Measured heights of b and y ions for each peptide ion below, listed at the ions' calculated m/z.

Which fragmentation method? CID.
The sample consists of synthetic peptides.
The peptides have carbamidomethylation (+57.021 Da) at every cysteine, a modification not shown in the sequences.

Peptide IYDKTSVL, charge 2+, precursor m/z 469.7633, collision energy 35
231.17 ... 2 "y2"
277.15 ... 28 "b2"
392.18 ... 5 "b3"
404.22 ... 9 "b7^2"
413.22 ... 7 "y7^2"
419.25 ... 1 "y4"
520.28 ... 1 "b4"
547.34 ... 6 "y5"
621.32 ... 1 "b5"
662.37 ... 100 "y6"
708.36 ... 3 "b6"
807.42 ... 26 "b7"
825.44 ... 20 "y7"

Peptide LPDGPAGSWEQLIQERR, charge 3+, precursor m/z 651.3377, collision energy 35
326.17 ... 2 "b3"
471.78 ... 4 "y7^2"
608.30 ... 48 "b7"
629.34 ... 4 "y9^2"
672.85 ... 4 "y10^2"
701.41 ... 14 "y5"
736.88 ... 10 "y12^2"
785.41 ... 42 "y13^2"
814.49 ... 92 "y6"
871.43 ... 100 "y15^2"
889.45 ... 4 "b16^2"
919.96 ... 28 "y16^2"

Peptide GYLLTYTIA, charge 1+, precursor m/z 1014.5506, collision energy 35
568.30 ... 2 "y5"
681.38 ... 5 "y6"
711.37 ... 16 "b6"
794.47 ... 41 "y7"
812.42 ... 23 "b7"
925.50 ... 100 "b8"

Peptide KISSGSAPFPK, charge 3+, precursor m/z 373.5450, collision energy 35
147.11 ... 2 "y1"
242.19 ... 1 "b2"
244.65 ... 34 "y4^2"
280.17 ... 4 "y5^2"
280.66 ... 5 "b6^2"
316.17 ... 27 "b7^2"
323.68 ... 3 "y6^2"
329.22 ... 2 "b3"
352.19 ... 4 "y7^2"
364.70 ... 7 "b8^2"
391.23 ... 4 "y3"
416.25 ... 1 "b4"
438.23 ... 2 "b9^2"
439.22 ... 1 "y9^2"
473.27 ... 4 "b5"
486.76 ... 3 "b10^2"
488.29 ... 100 "y4"
495.77 ... 2 "y10^2"
559.32 ... 4 "y5"
560.30 ... 8 "b6"
631.34 ... 10 "b7"

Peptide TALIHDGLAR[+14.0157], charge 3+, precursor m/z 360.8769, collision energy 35
173.09 ... 12 "b2"
268.66 ... 1 "b5^2"
286.18 ... 2 "b3"
326.18 ... 4 "b6^2"
341.69 ... 8 "y6^2"
398.23 ... 12 "y7^2"
430.28 ... 4 "y4"
446.75 ... 5 "b9^2"
454.77 ... 100 "y8^2"
490.29 ... 11 "y9^2"
545.30 ... 2 "y5"

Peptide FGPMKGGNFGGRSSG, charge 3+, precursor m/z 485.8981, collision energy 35
205.10 ... 16 "b2"
260.63 ... 8 "y6^2"
334.16 ... 12 "y7^2"
395.19 ... 4 "b8^2"
433.19 ... 8 "b4"
463.23 ... 16 "y5"
468.72 ... 12 "b9^2"
512.25 ... 12 "y11^2"
520.25 ... 68 "y6"
561.29 ... 8 "b5"
577.77 ... 16 "y12^2"
618.31 ... 12 "b6"
626.30 ... 100 "y13^2"
647.31 ... 8 "b13^2"
654.81 ... 60 "y14^2"
667.32 ... 8 "y7"
789.37 ... 12 "b8"

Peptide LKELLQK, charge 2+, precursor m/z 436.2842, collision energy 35
147.11 ... 4 "y1"
242.19 ... 18 "b2"
275.17 ... 3 "y2"
371.23 ... 14 "b3"
379.74 ... 34 "y6^2"
388.26 ... 7 "y3"
484.31 ... 5 "b4"
501.34 ... 13 "y4"
597.40 ... 5 "b5"
630.38 ... 100 "y5"
725.46 ... 8 "b6"
758.48 ... 7 "y6"

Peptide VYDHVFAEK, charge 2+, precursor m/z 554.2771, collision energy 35
258.12 ... 3 "b4^2"
263.14 ... 7 "b2"
276.16 ... 3 "y2"
347.19 ... 7 "y3"
365.70 ... 11 "y6^2"
378.17 ... 6 "b3"
416.70 ... 2 "b7^2"
423.21 ... 31 "y7^2"
481.22 ... 2 "b8^2"
494.26 ... 21 "y4"
504.74 ... 100 "y8^2"
515.22 ... 9 "b4"
593.33 ... 17 "y5"
614.29 ... 11 "b5"
730.39 ... 22 "y6"
761.36 ... 7 "b6"
832.40 ... 8 "b7"
845.42 ... 52 "y7"
961.44 ... 20 "b8"
1008.48 ... 7 "y8"

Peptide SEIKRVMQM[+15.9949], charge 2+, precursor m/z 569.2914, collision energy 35
166.05 ... 7 "y1"
217.08 ... 26 "b2"
294.11 ... 4 "y2"
425.15 ... 4 "y3"
461.25 ... 100 "y7^2"
486.77 ... 30 "b8^2"
524.22 ... 4 "y4"
614.36 ... 7 "b5"
680.32 ... 15 "y5"
713.43 ... 11 "b6"
808.42 ... 15 "y6"
844.47 ... 30 "b7"
921.50 ... 22 "y7"
972.53 ... 22 "b8"

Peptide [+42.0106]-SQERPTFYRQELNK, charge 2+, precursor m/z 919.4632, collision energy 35
387.15 ... 1 "b3"
543.25 ... 11 "b4"
604.30 ... 4 "b9^2"
631.34 ... 2 "y5"
648.34 ... 2 "y10^2"
668.33 ... 4 "b10^2"
726.39 ... 18 "y11^2"
732.85 ... 24 "b11^2"
741.35 ... 3 "b6"
787.44 ... 2 "y6"
789.39 ... 6 "b12^2"
790.91 ... 2 "y12^2"
846.41 ... 100 "b13^2"
888.42 ... 10 "b7"
950.51 ... 2 "y7"
1051.48 ... 6 "b8"
1097.57 ... 2 "y8"
1207.59 ... 2 "b9"
1295.67 ... 17 "y10"

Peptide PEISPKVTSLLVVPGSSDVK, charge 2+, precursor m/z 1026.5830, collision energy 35
340.19 ... 1 "b3"
427.22 ... 3 "b4"
448.24 ... 2 "y4"
535.27 ... 2 "y5"
583.34 ... 1 "b11^2"
592.29 ... 4 "y6"
652.37 ... 3 "b6"
689.35 ... 100 "y7"
751.43 ... 5 "b7"
788.41 ... 37 "y8"
813.48 ... 8 "y16^2"
846.48 ... 1 "b17^2"
852.48 ... 3 "b8"
856.99 ... 4 "y17^2"
887.48 ... 13 "y9"
904.00 ... 3 "b18^2"
913.54 ... 6 "y18^2"
939.51 ... 7 "b9"
1000.57 ... 16 "y10"
1052.60 ... 6 "b10"
1113.65 ... 5 "y11"
1165.68 ... 11 "b11"
1200.68 ... 6 "y12"
1264.75 ... 30 "b12"
1301.73 ... 13 "y13"
1363.82 ... 72 "b13"
1400.80 ... 6 "y14"
1460.87 ... 2 "b14"
1625.95 ... 9 "y16"
1712.98 ... 2 "y17"
1806.98 ... 6 "b18"

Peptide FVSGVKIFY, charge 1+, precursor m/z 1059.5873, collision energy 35
391.20 ... 7 "b4"
490.27 ... 23 "b5"
570.33 ... 15 "y4"
618.36 ... 13 "b6"
669.40 ... 2 "y5"
726.42 ... 4 "y6"
731.45 ... 100 "b7"
813.45 ... 11 "y7"
878.51 ... 73 "b8"